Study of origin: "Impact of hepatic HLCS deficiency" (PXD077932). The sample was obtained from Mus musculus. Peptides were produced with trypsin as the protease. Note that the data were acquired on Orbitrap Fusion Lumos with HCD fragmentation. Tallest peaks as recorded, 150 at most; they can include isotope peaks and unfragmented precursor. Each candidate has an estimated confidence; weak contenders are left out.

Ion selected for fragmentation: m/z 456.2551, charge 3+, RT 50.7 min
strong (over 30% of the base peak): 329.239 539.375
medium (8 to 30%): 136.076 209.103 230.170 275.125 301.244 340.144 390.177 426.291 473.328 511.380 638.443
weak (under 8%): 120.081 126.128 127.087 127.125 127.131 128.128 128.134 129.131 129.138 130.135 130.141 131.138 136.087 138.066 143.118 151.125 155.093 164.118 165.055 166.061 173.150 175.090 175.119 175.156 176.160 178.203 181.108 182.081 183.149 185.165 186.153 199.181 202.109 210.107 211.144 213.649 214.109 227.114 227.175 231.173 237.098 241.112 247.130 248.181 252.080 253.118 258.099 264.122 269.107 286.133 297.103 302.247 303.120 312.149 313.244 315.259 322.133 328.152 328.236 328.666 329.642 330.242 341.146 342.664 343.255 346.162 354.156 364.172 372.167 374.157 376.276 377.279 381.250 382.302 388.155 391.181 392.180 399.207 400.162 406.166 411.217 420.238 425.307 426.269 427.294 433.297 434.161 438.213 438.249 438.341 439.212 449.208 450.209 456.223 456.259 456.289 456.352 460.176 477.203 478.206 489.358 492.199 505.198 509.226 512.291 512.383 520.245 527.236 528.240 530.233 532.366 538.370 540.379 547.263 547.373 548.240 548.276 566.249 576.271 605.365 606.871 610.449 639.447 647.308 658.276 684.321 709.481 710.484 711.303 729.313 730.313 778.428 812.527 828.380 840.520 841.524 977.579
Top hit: (tmt)-VPLVAMHHAY
ID confidence: 99%
Molecular formula: C61[13C]4H100N15[15N]O14S
Mass error: +0.3 ppm
Observed mass: 1365.743 Da
Residues whose order the peaks leave open: none
Peaks accounted for: tag reporter at 126.128, tag reporter at 127.125, tag reporter at 127.131, tag reporter at 128.128, tag reporter at 128.134, tag reporter at 129.131, tag reporter at 129.138, tag reporter at 130.135, tag reporter at 130.141, tag reporter at 131.138, imm. Y at 136.076, int HA-CO at 181.108, y1 at 182.081, int PL-CO at 183.149, int HA at 209.103, int HA 13C at 210.107, int PL at 211.144, cleaved tag at 230.170, cleaved tag 13C at 231.173, int MH-CO at 241.112, int HH-CO at 247.130, y2 at 253.118, y4^2 at 264.122, int MH at 269.107, int HH at 275.125, a1 at 301.244, a1 13C at 302.247, b1 at 329.239, y5^2 at 329.642, b1 13C at 330.242, int AMH at 340.144, int AMH 13C at 341.146, int HHA at 346.162, y3-H2O at 372.167, int PLVA at 381.250, y3 at 390.177, y3 13C at 391.181, int MHH at 406.166, b2 at 426.291, b2 13C at 427.294, int VAMH at 439.212, int AMHH at 477.203, int AMHH 13C at 478.206, y4-H2O at 509.226, a3 at 511.380, int PLVAM at 512.291, a3 13C at 512.383, y4 at 527.236, y4 13C at 528.240, b3 at 539.375, b3 13C at 540.379, a4 at 610.449, b4 at 638.443, b4 13C at 639.447, y5 at 658.276, b5 at 709.481, b5 13C at 710.484, y6 at 729.313, y6 13C at 730.313, a6 at 812.527, y7 at 828.380, b6 at 840.520, b6 13C at 841.524, b7 at 977.579